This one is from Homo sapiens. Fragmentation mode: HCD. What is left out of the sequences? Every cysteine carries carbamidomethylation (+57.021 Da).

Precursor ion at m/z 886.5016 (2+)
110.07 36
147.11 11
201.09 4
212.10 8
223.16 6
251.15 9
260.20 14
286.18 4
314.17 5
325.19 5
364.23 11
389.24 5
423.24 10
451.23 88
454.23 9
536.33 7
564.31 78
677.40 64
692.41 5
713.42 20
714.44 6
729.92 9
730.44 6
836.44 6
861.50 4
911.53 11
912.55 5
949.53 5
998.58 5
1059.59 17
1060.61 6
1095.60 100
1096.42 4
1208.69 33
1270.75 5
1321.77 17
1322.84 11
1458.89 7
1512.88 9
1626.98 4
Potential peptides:
1) [Acetyl]-ASLHLLPSPTPNLEIK [very high]
Elemental formula: C81H134N20O24
Monoisotopic mass: 1770.9880 Da
Precursor mass error: +0.4 ppm
Cleavages seen: 10 of 15
From protein: Retinal dehydrogenase 2 (ALDH1A2, O94788)
Species: Homo sapiens
Measured neutral mass: 1770.989 Da
Residues the ladder does not order: A1-S2, P7-S8, P9-T10, P11-L13
Peak identities: immonium H (110.07) | y1 (147.11) | b2 (201.09) | internal-PN (212.10) | internal-LH-CO (223.16) | internal-LH (251.15) | y2 (260.20) | a3 (286.18) | b3 (314.17) | internal-PNL (325.19) | internal-LHL (364.23) | y3 (389.24) | a4 (423.24) | b4 (451.23) | internal-PNLE (454.23) | b5 (564.31) | b6 (677.40) | y6 (713.42) | y13 2+ (729.92) | b8 (861.50) | y8 (911.53) | b10 (1059.59) | y10 (1095.60) | y11 (1208.69) | y12 (1321.77)